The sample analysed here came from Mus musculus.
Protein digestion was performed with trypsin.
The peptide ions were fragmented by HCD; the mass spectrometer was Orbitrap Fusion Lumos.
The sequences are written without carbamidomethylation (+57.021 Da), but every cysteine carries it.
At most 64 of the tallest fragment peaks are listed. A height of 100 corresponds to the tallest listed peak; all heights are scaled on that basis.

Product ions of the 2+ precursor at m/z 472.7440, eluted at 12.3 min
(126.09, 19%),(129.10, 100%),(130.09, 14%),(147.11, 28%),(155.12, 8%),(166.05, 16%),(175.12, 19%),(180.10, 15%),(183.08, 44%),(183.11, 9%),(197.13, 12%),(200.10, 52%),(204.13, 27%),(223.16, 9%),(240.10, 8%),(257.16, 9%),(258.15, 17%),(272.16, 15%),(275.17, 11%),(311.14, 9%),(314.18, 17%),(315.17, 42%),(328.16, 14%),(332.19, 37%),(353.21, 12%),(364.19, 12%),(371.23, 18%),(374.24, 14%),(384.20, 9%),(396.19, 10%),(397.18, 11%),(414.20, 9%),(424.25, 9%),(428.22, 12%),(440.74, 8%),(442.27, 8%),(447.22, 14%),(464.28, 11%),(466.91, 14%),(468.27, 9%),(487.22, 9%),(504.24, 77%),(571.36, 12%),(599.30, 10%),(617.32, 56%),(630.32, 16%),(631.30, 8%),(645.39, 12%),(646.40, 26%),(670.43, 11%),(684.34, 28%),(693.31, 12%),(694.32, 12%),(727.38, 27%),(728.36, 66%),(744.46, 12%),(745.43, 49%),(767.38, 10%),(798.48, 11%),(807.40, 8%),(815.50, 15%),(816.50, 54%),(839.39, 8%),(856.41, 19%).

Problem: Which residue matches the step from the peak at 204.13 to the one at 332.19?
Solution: Measured gap 128.06 versus residue mass 128.06: a match to glutamine (Q).

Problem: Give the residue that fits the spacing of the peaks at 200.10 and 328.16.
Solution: The gap equals 128.06 and corresponds to glutamine (Q), which has a residue mass of 128.06.

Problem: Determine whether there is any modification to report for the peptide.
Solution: None to report.

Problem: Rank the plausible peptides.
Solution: AQQLGDQGK
Estimated confidence: 99%

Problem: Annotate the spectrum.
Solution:
147.11  y(1)+
204.13  y(2)+
332.19  y(3)+
447.22  y(4)+
504.24  y(5)+
617.32  y(6)+
200.10  b(2)+
328.16  b(3)+
129.10  y(1)-H2O+
130.09  y(1)-NH3+
314.18  y(3)-H2O+
315.17  y(3)-NH3+
487.22  y(5)-NH3+
727.38  y(7)-H2O+
728.36  y(7)-NH3+
364.19  y(7)-H2O++
856.41  y(8)-NH3+
428.22  y(8)-H2O++
183.08  b(2)-NH3+
311.14  b(3)-NH3+
414.20  internal-QLGD

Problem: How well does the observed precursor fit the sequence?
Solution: The expected m/z is 472.7434, making the error +1.2 ppm.

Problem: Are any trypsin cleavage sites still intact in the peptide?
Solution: No, none.

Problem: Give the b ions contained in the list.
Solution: b2 and b3.